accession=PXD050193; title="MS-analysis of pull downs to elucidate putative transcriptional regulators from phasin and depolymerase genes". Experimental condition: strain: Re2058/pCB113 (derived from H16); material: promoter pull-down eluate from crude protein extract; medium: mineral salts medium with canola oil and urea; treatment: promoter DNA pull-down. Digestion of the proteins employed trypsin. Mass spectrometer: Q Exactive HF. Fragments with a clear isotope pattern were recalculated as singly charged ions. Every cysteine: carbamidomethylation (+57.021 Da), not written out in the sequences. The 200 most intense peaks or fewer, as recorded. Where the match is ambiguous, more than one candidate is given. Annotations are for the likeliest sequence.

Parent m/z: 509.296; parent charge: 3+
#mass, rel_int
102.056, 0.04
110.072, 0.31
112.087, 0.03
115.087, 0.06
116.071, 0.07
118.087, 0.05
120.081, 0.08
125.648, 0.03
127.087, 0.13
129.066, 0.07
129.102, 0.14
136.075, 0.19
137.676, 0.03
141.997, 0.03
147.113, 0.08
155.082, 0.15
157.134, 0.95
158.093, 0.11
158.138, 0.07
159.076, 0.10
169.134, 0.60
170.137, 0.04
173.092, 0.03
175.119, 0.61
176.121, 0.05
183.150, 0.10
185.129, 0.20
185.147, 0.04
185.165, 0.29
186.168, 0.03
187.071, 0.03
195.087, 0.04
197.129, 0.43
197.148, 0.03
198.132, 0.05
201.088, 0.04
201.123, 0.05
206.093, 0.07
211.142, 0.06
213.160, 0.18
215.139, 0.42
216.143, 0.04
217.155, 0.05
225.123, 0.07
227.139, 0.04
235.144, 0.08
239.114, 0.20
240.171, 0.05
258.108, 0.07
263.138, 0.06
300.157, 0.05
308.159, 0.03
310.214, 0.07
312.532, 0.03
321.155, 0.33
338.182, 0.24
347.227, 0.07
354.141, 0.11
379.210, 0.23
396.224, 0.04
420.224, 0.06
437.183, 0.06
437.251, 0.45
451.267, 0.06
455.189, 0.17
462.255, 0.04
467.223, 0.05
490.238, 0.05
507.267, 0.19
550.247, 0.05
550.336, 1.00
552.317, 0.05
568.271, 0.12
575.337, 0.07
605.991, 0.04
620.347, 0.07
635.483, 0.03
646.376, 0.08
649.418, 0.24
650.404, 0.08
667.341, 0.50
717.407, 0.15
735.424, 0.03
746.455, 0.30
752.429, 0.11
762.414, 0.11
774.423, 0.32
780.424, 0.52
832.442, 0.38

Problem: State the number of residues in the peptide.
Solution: 13 residues.

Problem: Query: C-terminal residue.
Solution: It is arginine (R).

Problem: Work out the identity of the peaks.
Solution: 110.072: H immonium | 112.087: R-NH3 immonium | 136.075: Y immonium | 158.093: y1-NH3+ | 169.134: internal PV-CO | 170.137: internal PV-CO isotope | 175.119: y1+ | 176.121: y1+ isotope | 183.150: internal IP-CO | 185.165: a2+ | 186.168: a2+ isotope | 197.129: internal PV | 198.132: internal PV isotope | 211.142: internal IP | 213.160: b2+ | 215.139: internal LT | 216.143: internal LT isotope | 235.144: internal VY-CO | 239.114: internal TH | 263.138: internal VY | 310.214: internal IPV | 321.155: y2-NH3+ | 338.182: y2+ | 354.141: internal HTD | 420.224: y3-NH3+ | 437.251: y3+ | 451.267: b4+ | 455.189: internal THTD | 467.223: internal HTDI | 550.336: y4+ | 552.317: b5+ | 667.341: b6+ | 746.455: y6+ | 752.429: a7+ | 762.414: b7-H2O+ | 780.424: b7+

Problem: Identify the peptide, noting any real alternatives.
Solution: VLTHTDIPVIVYR
Reliability: 99%